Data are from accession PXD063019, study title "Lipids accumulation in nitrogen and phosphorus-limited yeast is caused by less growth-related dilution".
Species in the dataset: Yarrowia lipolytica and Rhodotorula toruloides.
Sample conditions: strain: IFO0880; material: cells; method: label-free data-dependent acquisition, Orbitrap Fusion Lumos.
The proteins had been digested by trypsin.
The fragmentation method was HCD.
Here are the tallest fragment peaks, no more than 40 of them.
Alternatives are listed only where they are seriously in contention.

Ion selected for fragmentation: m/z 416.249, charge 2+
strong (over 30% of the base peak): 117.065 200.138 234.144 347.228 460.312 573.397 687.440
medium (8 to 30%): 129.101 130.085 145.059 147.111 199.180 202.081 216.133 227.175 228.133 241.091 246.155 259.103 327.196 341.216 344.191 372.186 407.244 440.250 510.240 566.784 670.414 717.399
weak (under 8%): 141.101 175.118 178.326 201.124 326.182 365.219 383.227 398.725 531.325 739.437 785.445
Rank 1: GSNILLSK (firm, 99%)
PTMs: none
Calculated monoisotopic mass: 830.4862 Da
Intensity explained: 83%
Bond coverage: 6 of 7
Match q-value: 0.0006
Order not shown by the fragments: G1-S2
Annotation:
460.312,y4
234.144,y2
687.440,y6
347.228,y3
573.397,y5
117.065,a2
200.138,NI-CO internal
145.059,b2
147.111,y1
407.244,precursor-H2O++
670.414,y6-NH3
129.101,y1-H2O
341.216,NIL internal
199.180,IL-CO internal
259.103,b3
130.085,y1-NH3
216.133,y2-H2O
228.133,NI internal
344.191,a4
241.091,b3-H2O
372.186,b4
227.175,IL internal
202.081,SN internal
201.124,LS internal